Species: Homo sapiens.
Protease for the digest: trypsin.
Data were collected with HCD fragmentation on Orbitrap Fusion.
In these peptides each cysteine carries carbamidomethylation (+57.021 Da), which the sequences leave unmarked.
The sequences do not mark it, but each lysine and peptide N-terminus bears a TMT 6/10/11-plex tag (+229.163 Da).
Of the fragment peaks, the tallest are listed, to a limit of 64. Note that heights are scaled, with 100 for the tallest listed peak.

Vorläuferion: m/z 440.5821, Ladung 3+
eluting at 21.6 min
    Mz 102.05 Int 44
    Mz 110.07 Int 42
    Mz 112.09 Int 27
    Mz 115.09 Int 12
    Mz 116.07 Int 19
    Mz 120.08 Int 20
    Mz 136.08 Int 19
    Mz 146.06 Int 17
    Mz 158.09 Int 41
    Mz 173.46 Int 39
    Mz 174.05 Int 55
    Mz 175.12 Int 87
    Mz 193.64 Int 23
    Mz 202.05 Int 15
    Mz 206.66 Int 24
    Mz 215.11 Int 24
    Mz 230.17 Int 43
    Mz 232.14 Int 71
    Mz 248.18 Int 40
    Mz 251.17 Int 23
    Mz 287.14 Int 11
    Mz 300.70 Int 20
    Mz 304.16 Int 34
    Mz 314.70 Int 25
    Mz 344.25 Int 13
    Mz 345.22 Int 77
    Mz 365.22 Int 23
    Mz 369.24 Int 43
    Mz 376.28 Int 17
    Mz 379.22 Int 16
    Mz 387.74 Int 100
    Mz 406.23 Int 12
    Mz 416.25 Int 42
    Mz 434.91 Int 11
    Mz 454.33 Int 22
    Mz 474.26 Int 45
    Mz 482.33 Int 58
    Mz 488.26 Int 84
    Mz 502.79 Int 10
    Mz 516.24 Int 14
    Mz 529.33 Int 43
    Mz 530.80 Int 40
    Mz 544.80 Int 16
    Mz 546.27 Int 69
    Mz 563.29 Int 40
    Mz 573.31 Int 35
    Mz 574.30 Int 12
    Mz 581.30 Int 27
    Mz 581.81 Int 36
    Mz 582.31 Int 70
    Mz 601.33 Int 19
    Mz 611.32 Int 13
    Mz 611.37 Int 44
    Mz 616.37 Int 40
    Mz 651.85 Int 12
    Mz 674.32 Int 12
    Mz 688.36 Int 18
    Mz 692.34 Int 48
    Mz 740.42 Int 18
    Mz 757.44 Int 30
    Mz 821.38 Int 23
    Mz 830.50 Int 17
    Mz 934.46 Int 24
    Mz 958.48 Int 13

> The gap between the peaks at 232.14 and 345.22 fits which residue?
The residue matching the gap of 113.08 is leucine or isoleucine (L/I), residue mass 113.08.

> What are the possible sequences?
RLEEW(+31.99)LGR [fairly high]

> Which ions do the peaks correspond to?
175.12 = y1, 488.26 = b5^2+, 345.22 = y3, 232.14 = y2, 546.27 = y4-NH3, 482.33 = b2-NH3, 692.34 = y5, 611.37 = b3-NH3, 102.05 = Imm-E, 230.17 = tag ion, 158.09 = y1-NH3, 563.29 = y4, 573.31 = b7^2+, 757.44 = b4, 112.09 = Imm-R-NH3, 314.70 = b3^2+, 934.46 = y7, 215.11 = y2-NH3, 821.38 = y6, 193.64 = b1^2+, 740.42 = b4-NH3, 379.22 = b4^2+, 544.80 = b6^2+, 958.48 = b5-NH3, 674.32 = y5-H2O

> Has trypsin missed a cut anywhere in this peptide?
Missed cleavages: 1; C-terminal to R1.

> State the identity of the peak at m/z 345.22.
Identity of m/z 345.22: y3 - the last 3 residues (LGR), charge 1+.

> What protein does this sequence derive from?
Methionine--tRNA ligase, cytoplasmic (MARS1, P56192), residues 460 to 467.

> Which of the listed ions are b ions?
b1, b3, b4, b5, b6 and b7.